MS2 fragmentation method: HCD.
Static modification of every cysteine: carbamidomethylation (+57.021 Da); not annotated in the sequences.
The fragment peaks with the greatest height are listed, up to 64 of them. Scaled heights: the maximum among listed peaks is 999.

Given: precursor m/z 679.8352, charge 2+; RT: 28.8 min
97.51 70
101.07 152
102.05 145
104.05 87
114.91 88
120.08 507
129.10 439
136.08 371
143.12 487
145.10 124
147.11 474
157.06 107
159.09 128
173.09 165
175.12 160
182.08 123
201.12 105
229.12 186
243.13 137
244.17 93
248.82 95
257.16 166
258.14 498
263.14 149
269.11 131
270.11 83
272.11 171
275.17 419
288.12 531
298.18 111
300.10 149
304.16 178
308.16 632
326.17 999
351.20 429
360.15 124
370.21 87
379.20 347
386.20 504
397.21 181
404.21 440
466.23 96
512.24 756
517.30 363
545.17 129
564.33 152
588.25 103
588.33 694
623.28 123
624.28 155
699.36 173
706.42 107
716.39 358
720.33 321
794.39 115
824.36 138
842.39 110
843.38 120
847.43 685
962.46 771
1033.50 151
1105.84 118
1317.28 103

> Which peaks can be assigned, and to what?
101.07 (imm. Q), 102.05 (imm. E), 104.05 (imm. M), 129.10 (y1-H2O), 145.10 (internal TA-CO), 147.11 (y1), 173.09 (internal TA), 243.13 (internal LE), 257.16 (y2-H2O), 258.14 (y2-NH3), 270.11 (internal TAD-H2O), 275.17 (y2), 288.12 (internal TAD), 298.18 (a3), 308.16 (b3-H2O), 326.17 (b3), 379.20 (b4-H2O), 386.20 (y3-H2O), 397.21 (b4), 404.21 (y3), 512.24 (b5), 517.30 (y4), 588.33 (y5), 699.36 (y6-NH3), 716.39 (y6), 824.36 (b8-H2O), 847.43 (y7), 962.46 (y8), 1033.50 (y9)

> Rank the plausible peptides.
  [Gln->pyro-Glu]-QLTADMQALEQK (99%)

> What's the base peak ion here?
m/z 326.17 is due to b3, that is, the first 3 residues (QLT), charge 1+.

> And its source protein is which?
KN motif and ankyrin repeat domain-containing protein 1 (KANK1, Q14678), residues 369 to 380.

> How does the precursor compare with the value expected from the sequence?
That is an error of +0.8 ppm, since the calculated m/z is 679.8347.